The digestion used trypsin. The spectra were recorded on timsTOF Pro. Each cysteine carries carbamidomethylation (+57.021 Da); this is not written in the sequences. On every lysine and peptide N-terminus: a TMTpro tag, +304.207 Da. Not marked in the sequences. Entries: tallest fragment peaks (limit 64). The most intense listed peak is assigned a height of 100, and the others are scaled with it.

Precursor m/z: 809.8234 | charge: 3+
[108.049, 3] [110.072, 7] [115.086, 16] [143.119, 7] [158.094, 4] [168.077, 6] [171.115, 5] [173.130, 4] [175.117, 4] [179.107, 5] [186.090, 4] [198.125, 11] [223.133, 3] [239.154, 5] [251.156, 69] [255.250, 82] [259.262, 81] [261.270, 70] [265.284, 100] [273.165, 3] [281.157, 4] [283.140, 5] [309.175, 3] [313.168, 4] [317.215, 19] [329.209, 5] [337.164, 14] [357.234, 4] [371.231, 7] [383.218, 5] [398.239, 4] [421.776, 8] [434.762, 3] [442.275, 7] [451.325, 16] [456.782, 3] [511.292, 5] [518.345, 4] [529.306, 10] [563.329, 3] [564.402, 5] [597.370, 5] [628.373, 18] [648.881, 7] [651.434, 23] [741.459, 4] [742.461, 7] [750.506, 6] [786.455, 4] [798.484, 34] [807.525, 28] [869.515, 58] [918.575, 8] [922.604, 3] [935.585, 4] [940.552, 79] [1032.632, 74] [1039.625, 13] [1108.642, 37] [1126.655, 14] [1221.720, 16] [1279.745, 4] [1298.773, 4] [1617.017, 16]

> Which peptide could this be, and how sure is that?
HSVLGAAVSIGVPQGVSLK (99%)

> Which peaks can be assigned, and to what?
{"b7": 940.552, "y7": 1032.632, "b6": 869.515, "b9-H2O": 1108.642, "b5": 798.484, "y5": 807.525, "y3": 651.434, "y3-H2O^2": 317.215, "b3": 628.373, "y1": 451.325, "b10-H2O": 1221.720, "b9": 1126.655, "b8": 1039.625, "b2": 529.306, "immonium H": 110.072, "b1": 442.275, "b11^2": 648.881, "b4^2": 371.231, "y4": 750.506, "y2": 564.402, "b2-H2O": 511.292, "internal PQG": 283.140, "y6": 935.585, "b4": 741.459}

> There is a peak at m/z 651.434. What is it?
The peak at m/z 651.434 is the ion y3, which here means the last 3 residues (SLK), charge 1+.